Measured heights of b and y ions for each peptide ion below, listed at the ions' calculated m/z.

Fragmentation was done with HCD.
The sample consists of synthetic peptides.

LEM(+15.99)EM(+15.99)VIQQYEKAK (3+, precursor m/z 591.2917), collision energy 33
147.11 [37] "y1", 218.15 [27] "y2", 243.13 [55] "b2",
319.68 [4] "y5²⁺", 346.24 [40] "y3", 390.17 [14] "b3",
447.74 [12] "y7²⁺", 475.29 [39] "y4", 504.28 [18] "y8²⁺",
519.21 [24] "b4", 553.81 [8] "y9²⁺", 627.33 [24] "y10²⁺",
638.35 [81] "y5", 666.25 [70] "b5", 691.85 [14] "y11²⁺",
765.32 [90] "b6", 766.41 [75] "y6", 829.89 [16] "y13²⁺",
894.47 [100] "y7", 1007.55 [54] "y8", 1106.62 [16] "y9"

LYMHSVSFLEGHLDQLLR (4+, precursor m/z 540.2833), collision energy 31
175.12 [24] "y1", 277.15 [12] "b2", 288.20 [12] "y2",
316.65 [6] "b5²⁺", 366.18 [2] "b6²⁺", 398.56 [2] "y10³⁺",
401.29 [8] "y3", 409.70 [3] "b7²⁺", 447.76 [39] "y7²⁺",
476.27 [51] "y8²⁺", 529.35 [32] "y4", 540.79 [81] "y9²⁺",
545.25 [8] "b4", 584.31 [74] "y15³⁺", 597.34 [100] "y10²⁺",
627.99 [40] "y16³⁺", 632.29 [16] "b5", 644.37 [57] "y5",
670.87 [43] "y11²⁺", 682.35 [58] "y17³⁺", 714.39 [79] "y12²⁺",
731.35 [8] "b6", 757.46 [70] "y6", 763.92 [23] "y13²⁺",
807.44 [63] "y14²⁺", 818.39 [18] "b7", 875.97 [26] "y15²⁺",
894.52 [12] "y7", 951.54 [36] "y8", 965.45 [10] "b8",
1080.58 [17] "y9", 1193.66 [7] "y10"

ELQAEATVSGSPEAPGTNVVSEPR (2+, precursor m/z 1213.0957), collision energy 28
272.17 [28] "y2", 371.19 [4] "b3", 401.21 [5] "y3",
442.23 [10] "b4", 488.25 [13] "y4", 571.27 [5] "b5",
587.31 [5] "y5", 642.31 [17] "b6", 686.38 [3] "y6",
743.36 [13] "b7", 800.43 [4] "y7", 842.43 [9] "b8",
1055.55 [99] "y10", 1073.51 [5] "b11", 1126.59 [22] "y11",
1352.68 [100] "y13", 1439.71 [19] "y14", 1496.73 [35] "y15",
1583.77 [70] "y16", 1682.83 [13] "y17", 1783.88 [14] "y18"

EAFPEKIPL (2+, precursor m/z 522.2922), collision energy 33
201.09 [50] "b2", 229.15 [100] "y2", 342.24 [5] "y3",
348.16 [4] "b3", 348.72 [74] "y6²⁺", 422.25 [14] "y7²⁺",
470.33 [5] "y4", 599.38 [7] "y5", 696.43 [32] "y6",
702.35 [4] "b6", 815.43 [17] "b7"

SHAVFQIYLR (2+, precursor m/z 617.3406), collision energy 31
175.12 [12] "y1", 225.10 [88] "b2", 288.20 [4] "y2",
296.14 [54] "b3", 395.20 [14] "b4", 451.27 [4] "y3",
542.27 [3] "b5", 564.35 [5] "y4", 573.82 [15] "y9²⁺",
670.33 [2] "b6", 692.41 [12] "y5", 839.48 [48] "y6",
938.55 [49] "y7", 1009.58 [100] "y8"

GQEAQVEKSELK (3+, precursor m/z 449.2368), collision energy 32
147.11 [78] "y1", 186.09 [98] "b2", 260.20 [100] "y2",
302.69 [7] "y5²⁺", 315.13 [7] "b3", 367.21 [5] "y6²⁺",
386.17 [2] "b4", 389.24 [7] "y3", 416.74 [33] "y7²⁺",
476.27 [68] "y4", 480.77 [30] "y8²⁺", 516.29 [77] "y9²⁺",
580.81 [55] "y10²⁺", 604.37 [65] "y5", 733.41 [94] "y6",
832.48 [94] "y7", 960.54 [15] "y8", 1031.57 [2] "y9"

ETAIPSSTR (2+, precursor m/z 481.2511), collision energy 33
175.12 [5] "y1", 231.10 [4] "b2", 274.15 [8] "y5²⁺",
302.13 [9] "b3", 363.20 [2] "y3", 450.23 [5] "y4",
547.28 [100] "y5", 660.37 [6] "y6", 731.40 [13] "y7"